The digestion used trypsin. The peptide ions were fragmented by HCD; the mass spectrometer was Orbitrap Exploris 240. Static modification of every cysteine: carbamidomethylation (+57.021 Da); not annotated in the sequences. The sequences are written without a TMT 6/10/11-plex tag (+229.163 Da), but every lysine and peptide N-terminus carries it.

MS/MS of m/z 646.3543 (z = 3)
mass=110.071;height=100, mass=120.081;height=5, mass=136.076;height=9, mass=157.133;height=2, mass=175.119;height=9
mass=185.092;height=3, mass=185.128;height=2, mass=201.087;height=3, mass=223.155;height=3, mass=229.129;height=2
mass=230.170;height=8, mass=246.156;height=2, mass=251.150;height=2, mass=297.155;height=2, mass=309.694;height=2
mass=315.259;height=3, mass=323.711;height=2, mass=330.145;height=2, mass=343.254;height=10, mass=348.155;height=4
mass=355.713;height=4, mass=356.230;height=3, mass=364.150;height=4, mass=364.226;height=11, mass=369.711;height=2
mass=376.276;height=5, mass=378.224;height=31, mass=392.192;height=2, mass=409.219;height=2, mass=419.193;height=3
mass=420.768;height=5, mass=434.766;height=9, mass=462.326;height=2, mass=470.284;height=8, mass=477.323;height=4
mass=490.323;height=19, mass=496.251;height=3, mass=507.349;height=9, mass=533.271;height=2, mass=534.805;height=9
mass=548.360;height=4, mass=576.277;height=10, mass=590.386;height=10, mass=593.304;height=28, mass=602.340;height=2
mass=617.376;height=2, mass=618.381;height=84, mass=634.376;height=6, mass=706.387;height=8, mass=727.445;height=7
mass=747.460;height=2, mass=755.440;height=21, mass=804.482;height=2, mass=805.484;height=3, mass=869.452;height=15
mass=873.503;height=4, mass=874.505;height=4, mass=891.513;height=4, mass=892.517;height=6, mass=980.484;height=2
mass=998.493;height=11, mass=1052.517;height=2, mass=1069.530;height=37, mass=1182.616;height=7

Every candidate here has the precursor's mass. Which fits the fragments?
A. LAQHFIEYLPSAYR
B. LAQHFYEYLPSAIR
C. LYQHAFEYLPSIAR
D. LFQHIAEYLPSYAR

Chosen: D (LFQHIAEYLPSYAR).

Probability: 99%
Interpreted peaks: y1 +R at 175.119 | y2 +A at 246.156 | y3 +Y at 409.219 | y4 +S at 496.251 | y5 +P at 593.304 | y5++ at 297.155 | y6 +L at 706.387 | y7 +Y at 869.452 | y8 +E at 998.493 | y9 +A at 1069.530 | y10 +I at 1182.616 | b1 +L at 343.254 | b2 +F at 490.323 | b3 +Q at 618.381 | b4 +H at 755.440 | b4++ at 378.224 | b5++ +I at 434.766 | b6++ +A at 470.284 | b7++ +E at 534.805 | y2-NH3 at 229.129 | y3-NH3 at 392.192 | y5-NH3 at 576.277 | y8-H2O at 980.484 | b4-NH3++ at 369.711 | a1 at 315.259 | a2 at 462.326 | a3 at 590.386 | a4 at 727.445 | IA-CO internal at 157.133 | PS internal at 185.092 | IA internal at 185.128 | AE internal at 201.087 | HI-CO internal at 223.155 | HI internal at 251.150 | PSY-H2O internal at 330.145 | PSY internal at 348.155 | AEY internal at 364.150 | PSYA internal at 419.193 | Imm-H at 110.071 | Imm-F at 120.081 | Imm-Y at 136.076 | whole tag at 230.170